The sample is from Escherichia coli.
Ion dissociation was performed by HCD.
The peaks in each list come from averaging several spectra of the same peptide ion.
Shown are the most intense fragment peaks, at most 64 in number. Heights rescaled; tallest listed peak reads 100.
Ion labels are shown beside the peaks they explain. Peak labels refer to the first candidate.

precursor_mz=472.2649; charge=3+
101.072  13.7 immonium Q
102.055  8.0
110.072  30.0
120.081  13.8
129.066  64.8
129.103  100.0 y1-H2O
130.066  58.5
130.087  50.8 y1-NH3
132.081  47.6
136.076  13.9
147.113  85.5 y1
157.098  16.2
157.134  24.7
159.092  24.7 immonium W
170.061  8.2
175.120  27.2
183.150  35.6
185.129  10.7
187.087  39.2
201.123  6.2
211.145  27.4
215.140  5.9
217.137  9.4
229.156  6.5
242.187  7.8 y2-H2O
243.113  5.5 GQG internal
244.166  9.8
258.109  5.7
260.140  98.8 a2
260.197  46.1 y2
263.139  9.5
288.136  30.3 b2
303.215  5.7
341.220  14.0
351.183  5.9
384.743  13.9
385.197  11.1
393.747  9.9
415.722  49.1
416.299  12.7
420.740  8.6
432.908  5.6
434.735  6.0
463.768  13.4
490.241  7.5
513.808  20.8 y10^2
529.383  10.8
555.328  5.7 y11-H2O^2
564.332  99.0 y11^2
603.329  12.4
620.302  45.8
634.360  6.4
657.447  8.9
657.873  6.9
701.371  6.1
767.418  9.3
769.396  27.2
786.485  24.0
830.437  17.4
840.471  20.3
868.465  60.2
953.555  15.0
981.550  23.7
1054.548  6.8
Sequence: TWTGQGRTPAVIK
Est. probability: 90%
Also possible: none in contention
Modified residues: none; Formula: C63H103N19O18; Theoretical neutral mass: 1413.7728 Da; Share of listed intensity explained: 38%; Bond coverage: 4 of 12; From protein: DNA-binding protein H-NS (hns, P0ACF8); Species: Escherichia coli